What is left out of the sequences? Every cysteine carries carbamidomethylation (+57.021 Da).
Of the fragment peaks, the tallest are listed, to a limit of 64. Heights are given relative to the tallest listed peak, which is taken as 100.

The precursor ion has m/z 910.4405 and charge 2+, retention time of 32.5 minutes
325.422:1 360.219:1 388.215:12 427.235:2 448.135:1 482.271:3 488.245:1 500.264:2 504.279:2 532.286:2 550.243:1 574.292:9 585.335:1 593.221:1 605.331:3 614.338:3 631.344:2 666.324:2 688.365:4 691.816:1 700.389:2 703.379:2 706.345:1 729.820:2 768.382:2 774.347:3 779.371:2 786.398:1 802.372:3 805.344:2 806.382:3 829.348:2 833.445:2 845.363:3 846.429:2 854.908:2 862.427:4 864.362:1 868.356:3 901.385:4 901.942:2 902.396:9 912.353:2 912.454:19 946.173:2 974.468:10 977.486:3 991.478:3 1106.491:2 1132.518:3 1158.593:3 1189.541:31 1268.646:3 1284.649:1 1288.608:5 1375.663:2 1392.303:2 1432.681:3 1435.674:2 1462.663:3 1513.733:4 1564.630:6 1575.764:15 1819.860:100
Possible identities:
#1 LMLSSVGGTGDVEWPSGK (confidence 0.99)
Share of listed intensity explained: 33%
Bonds covered: 9 of 17
From protein: Uncharacterized protein (PDIGIT_LOCUS7229, A0A9W4XMR4)
Position in protein: 111-128
Organism: Periconia digitata
Neutral mass: 1818.866 Da
Order taken from the database: L1-M2, G8-T9, G10-E13, P15-K18
Fragment matches: y4 = 388.215, b4-H2O = 427.235, a5 = 504.279, b5 = 532.286, y5 = 574.292, b6 = 631.344, b7 = 688.365, y16-H2O 2+ = 779.371, b9 = 846.429, precursor-NH3 2+ = 901.942, y9 = 974.468, y11 = 1132.518, y12 = 1189.541, y13 = 1288.608, y14 = 1375.663, b14 = 1432.681, y15 = 1462.663, y16 = 1575.764

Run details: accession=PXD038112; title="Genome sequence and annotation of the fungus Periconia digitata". Organism: Periconia digitata. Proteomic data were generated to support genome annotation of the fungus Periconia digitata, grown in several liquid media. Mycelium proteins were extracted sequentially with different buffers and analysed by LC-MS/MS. Recorded for this sample: strain: Y3 (CNCM I-4278); material: mycelium. The proteins had been digested by trypsin. Instrument of acquisition: timsTOF Pro.